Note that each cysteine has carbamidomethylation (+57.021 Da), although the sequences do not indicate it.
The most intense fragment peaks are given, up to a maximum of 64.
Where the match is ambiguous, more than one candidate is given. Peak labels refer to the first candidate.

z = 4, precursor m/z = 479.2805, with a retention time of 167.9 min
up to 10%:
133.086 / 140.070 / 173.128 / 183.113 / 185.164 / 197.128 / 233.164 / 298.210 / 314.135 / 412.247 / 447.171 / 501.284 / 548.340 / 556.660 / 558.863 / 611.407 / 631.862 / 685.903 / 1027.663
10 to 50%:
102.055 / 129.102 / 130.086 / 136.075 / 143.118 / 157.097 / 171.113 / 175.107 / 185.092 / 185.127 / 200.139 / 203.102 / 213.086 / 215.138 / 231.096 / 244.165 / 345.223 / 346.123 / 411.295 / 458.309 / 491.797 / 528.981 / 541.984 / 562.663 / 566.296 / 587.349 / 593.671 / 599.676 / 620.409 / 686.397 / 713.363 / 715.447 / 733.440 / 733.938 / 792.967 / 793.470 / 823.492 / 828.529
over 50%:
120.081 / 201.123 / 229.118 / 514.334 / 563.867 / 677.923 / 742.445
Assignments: 102.06 [imm. E]; 143.12 [internal VA-CO]; 171.11 [internal VA]; 175.11 [internal TT-CO]; 185.09 [internal TT-H2O]; 200.14 [internal AK]; 201.12 [a2]; 203.10 [internal TT]; 213.09 [internal ET-H2O]; 229.12 [b2]; 231.10 [internal ET]; 345.22 [y3]; 346.12 [internal TED]; 447.17 [internal TTED]; 458.31 [y4]; 514.33 [y9^2+]; 528.98 [y14^3+]; 562.66 [y15^3+]; 563.87 [y10^2+]; 587.35 [y5]; 611.41 [y11-H2O^2+]; 620.41 [y11^2+]; 677.92 [y12^2+]; 715.45 [y6]; 733.44 [y13-H2O^2+]; 733.94 [y13-NH3^2+]; 742.45 [y13^2+]; 792.97 [y14^2+]; 793.47 [y14^2+ isotope]; 828.53 [y7]; 1027.66 [y9]
Ranked matches:
#1 VETTEDLVAKLKEIGRI - 99%
PTMs: none
Chemical formula: C84H148N22O28
Calculated mass: 1913.0833 Da
Error: +5.0 ppm
Share of listed intensity explained: 66%
Bond coverage: 12 of 16
Protein match: Electron transfer flavoprotein subunit beta (ETFB, P38117)
Stretches of unproven order: V1-E2, A9-K10, G15-I17

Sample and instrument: Sample source (organism): Homo sapiens. Recorded for this sample: material: prostate tissue (FFPE radical prostatectomy); extract: whole cell protein extract, SAX fractionated; method: Super-SILAC spike-in reference, Q Exactive. Spectra were acquired by HCD fragmentation.